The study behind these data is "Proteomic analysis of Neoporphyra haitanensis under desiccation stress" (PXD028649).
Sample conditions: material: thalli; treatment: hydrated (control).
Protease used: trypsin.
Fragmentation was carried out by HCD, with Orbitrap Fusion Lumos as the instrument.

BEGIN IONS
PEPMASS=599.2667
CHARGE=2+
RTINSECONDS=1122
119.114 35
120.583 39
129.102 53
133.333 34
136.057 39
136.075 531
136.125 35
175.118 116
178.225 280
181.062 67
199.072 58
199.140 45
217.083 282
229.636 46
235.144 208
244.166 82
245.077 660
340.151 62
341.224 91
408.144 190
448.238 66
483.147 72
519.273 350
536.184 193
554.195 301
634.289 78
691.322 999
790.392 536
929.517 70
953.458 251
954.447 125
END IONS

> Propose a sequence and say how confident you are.
- DEYVGDAAMAR (0.99)

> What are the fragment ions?
y1+ +R (175.118) | y4+ +AMA (448.238) | y5+ +A (519.273) | y7+ +GD (691.322) | y8+ +V (790.392) | y9+ +Y (953.458) | b2+ +DE (245.077) | b3+ +Y (408.144) | a2+ (217.083) | imm(Y) (136.075)

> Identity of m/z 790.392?
The peak at m/z 790.392 is the ion y8+, which here means the last 8 residues (VGDAAMAR), charge 1+.